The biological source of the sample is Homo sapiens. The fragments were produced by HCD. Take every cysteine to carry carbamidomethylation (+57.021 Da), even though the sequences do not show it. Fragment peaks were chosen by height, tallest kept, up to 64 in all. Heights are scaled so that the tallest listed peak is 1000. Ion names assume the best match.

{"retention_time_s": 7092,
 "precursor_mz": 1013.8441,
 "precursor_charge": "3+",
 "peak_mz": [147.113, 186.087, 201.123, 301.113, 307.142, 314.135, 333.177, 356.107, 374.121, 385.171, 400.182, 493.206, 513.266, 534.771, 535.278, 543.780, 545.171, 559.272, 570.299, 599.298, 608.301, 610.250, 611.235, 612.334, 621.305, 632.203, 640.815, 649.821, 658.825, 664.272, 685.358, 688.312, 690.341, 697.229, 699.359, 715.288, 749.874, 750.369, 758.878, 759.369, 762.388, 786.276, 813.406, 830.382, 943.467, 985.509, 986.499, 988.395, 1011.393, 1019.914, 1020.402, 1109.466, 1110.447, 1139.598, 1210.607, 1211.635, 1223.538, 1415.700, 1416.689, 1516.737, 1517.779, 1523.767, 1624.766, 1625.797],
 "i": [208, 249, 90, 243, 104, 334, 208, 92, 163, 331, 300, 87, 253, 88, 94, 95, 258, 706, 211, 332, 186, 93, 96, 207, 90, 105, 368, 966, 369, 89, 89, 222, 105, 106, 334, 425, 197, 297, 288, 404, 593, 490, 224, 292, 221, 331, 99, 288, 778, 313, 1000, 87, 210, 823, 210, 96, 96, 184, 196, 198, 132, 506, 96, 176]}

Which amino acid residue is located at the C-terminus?
K, that is, lysine.

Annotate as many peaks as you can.
y1 +K (147.113); y3 +AD (333.177); y5 +PE (559.272); y6 +E (688.312); y8 +AA (830.382); y9 +L (943.467); y11 +PV (1139.598); y11^2 (570.299); y12 +A (1210.607); y15 +PSE (1523.767); y15^2 (762.388); b9 (985.509); b10^2 +T (543.780); b11^2 +E (608.301); b12^2 +T (658.825); b13 +V (1415.700); b14 +T (1516.737); b14^2 (758.878); y10-NH3^2 (513.266); b10-H2O^2 (534.771); b11-H2O^2 (599.298); b12-H2O^2 (649.821); b13-H2O^2 (699.359); b14-H2O^2 (749.874); b14-NH3^2 (750.369); int. TV (201.123); int. PSE (314.135); int. PSEA (385.171); b10-H2O^2+i (535.278)

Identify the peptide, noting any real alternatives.
QLQRTETGATETVTPSEAPVLAAEPEADK 99%

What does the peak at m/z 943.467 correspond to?
The annotation at m/z 943.467 is y9, which stands for the last 9 residues (LAAEPEADK), charge 1+.